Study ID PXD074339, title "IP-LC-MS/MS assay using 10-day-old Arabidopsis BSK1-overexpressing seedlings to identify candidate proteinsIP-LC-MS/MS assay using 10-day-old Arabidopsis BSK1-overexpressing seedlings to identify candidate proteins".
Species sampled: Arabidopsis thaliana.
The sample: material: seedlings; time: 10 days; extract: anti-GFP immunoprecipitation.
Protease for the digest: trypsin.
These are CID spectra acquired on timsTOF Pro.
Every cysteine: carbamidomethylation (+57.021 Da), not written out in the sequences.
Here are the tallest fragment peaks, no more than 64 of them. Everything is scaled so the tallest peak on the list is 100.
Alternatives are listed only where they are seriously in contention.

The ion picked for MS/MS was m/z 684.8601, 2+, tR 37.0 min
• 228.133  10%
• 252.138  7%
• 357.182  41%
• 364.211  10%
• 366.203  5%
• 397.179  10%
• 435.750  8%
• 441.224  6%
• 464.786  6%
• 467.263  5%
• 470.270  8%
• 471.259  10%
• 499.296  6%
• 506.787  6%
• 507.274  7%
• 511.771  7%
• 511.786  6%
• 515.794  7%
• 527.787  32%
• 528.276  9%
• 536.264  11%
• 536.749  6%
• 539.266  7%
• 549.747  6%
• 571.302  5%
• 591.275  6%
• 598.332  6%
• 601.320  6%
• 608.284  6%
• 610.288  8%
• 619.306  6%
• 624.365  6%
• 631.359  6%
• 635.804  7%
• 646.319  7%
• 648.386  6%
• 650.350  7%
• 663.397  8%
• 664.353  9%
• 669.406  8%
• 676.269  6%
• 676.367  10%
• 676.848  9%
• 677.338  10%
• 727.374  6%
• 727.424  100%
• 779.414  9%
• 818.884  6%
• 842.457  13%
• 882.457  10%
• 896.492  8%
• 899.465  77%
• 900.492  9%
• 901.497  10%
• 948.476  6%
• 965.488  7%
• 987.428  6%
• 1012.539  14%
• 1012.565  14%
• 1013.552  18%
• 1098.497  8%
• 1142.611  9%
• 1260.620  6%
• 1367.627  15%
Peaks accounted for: 228.133 b2+, 357.182 b3+, 364.211 y6++, 441.224 y8-H2O++, 470.270 b4+, 506.787 y9++, 571.302 y10++, 727.424 y6+, 842.457 y7+, 882.457 y8-NH3+, 899.465 y8+, 1012.539 y9+
Proposed peptide: NLEIGDPEVQVR (probable)
PTMs: none
Chemical formula: C58H97N17O21
Calculated monoisotopic mass: 1367.7045 Da
Intensity explained: 41%
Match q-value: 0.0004
Measured neutral mass: 1367.706 Da
Residues the ladder does not order: N1-L2, P7-R12